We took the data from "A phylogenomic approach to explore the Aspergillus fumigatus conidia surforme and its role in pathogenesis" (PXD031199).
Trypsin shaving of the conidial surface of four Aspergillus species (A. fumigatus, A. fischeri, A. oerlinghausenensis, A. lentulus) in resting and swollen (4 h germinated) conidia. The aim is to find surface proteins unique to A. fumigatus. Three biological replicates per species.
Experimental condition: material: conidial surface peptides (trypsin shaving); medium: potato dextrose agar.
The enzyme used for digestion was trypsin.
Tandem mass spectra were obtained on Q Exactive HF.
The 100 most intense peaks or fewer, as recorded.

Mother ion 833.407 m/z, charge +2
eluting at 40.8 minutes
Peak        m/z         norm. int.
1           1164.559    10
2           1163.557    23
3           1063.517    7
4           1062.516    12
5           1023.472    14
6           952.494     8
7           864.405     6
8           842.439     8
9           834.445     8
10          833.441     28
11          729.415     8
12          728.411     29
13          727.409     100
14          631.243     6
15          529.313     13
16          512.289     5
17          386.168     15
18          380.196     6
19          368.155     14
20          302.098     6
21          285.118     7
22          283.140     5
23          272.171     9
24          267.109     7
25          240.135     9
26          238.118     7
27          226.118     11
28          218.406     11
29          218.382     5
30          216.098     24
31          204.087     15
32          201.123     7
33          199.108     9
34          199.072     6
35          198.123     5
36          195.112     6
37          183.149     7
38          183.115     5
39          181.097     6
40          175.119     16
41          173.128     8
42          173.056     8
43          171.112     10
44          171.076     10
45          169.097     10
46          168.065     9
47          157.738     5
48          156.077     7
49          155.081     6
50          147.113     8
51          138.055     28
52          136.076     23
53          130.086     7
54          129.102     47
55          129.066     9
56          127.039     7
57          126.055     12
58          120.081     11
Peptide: TNSTVTGYDPTPSGLR
Chance of being right: 90%
PTMs: none
Calculated monoisotopic mass: 1664.8006 Da
Explained intensity: 42%
Bonds covered: 7 of 15
Precursor neutral mass: 1664.799 Da
Assignments: y1 at 175.12, y5 at 529.31, y7 at 727.41, y8 at 842.44, y10 at 1062.52, y11 at 1163.56, b2 at 216.10, y5-NH3 at 512.29, b2-NH3 at 199.07, b3-H2O at 285.12, b4-H2O at 386.17, Imm-Y at 136.08, y7 13C at 728.41, y7 13C2 at 729.42, y10 13C at 1063.52, y11 13C at 1164.56